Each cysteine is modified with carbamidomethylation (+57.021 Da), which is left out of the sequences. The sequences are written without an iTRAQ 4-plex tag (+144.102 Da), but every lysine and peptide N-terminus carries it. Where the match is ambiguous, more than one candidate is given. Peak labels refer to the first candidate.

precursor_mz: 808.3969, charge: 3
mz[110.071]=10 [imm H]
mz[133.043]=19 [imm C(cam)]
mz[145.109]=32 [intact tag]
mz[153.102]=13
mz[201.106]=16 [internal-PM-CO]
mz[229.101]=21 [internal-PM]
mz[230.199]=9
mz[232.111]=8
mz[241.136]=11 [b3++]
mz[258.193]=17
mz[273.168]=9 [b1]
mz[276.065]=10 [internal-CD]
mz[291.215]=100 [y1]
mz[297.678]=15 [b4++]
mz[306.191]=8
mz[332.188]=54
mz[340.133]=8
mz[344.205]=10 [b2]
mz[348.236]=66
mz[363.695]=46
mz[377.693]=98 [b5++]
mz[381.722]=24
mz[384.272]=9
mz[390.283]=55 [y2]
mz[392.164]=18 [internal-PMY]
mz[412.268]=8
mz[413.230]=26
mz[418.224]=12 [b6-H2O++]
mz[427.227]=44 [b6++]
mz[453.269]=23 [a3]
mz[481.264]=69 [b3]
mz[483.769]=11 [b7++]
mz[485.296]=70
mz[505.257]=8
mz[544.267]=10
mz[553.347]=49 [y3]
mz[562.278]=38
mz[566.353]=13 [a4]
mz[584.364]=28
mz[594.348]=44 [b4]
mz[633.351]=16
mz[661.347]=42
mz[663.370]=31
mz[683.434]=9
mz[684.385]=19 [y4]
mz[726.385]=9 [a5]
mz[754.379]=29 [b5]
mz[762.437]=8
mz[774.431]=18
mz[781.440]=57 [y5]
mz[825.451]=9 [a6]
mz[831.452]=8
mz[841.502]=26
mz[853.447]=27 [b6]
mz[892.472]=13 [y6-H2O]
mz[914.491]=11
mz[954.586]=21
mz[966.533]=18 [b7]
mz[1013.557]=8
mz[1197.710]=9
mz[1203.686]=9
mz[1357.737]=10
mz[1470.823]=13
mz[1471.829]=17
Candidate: QAHLCVLASNCDEPMYVK
Conf.: 99%
Modified residues: only the fixed ones; Molecular formula: C98[13C]6H167N27[15N]2O31S3; Calculated mass: 2422.1687 Da; Cleavages seen: 12 of 17; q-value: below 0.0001; Taxon: Mus musculus; Measured neutral mass: 2422.169 Da

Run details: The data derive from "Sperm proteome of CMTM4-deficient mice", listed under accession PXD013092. Sample from Mus musculus. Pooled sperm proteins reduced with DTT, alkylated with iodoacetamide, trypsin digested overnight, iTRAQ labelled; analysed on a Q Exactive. Experimental condition: material: sperm; itraq mix: Cmtm4 knockout and wild type. Protease used: trypsin. Analysis was carried out on Q Exactive.